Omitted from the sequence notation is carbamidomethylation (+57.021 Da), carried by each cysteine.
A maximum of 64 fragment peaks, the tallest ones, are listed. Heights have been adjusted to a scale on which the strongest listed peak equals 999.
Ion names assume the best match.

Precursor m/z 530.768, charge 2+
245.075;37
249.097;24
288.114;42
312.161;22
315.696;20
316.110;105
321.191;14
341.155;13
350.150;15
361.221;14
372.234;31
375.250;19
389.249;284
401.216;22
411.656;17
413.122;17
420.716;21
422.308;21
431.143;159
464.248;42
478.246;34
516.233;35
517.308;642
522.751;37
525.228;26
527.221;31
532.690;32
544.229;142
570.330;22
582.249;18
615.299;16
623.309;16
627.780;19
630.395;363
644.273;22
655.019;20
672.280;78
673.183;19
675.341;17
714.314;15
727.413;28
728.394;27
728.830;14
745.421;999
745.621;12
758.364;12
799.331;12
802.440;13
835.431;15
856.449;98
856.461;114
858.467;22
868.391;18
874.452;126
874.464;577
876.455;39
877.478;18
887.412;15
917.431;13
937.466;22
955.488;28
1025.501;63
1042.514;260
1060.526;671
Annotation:
389.249	y2
517.308	y3
630.395	y4
315.696	y4^2
745.421	y5
874.464	y6
316.110	b3
431.143	b4
544.229	b5
672.280	b6
727.413	y5-18
728.394	y5-17
856.449	y6-18
464.248	y7-18^2
413.122	b4-18
868.391	b7-18
288.114	a3
516.233	a5
1060.526	parent
245.075	internal ED
Proposed peptide: DAEDLQK(+86.04)R (probable)
Chemical formula: C43H73N13O18
Intensity explained: 76%
Observed mass: 1059.521 Da

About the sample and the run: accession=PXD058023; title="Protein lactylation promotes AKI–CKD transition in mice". The specimen is from Mus musculus. Recorded for this sample: material: kidney. Protein digestion was performed with trypsin. The instrument used was timsTOF Pro. Fragments with a clear isotope pattern were recalculated as singly charged ions.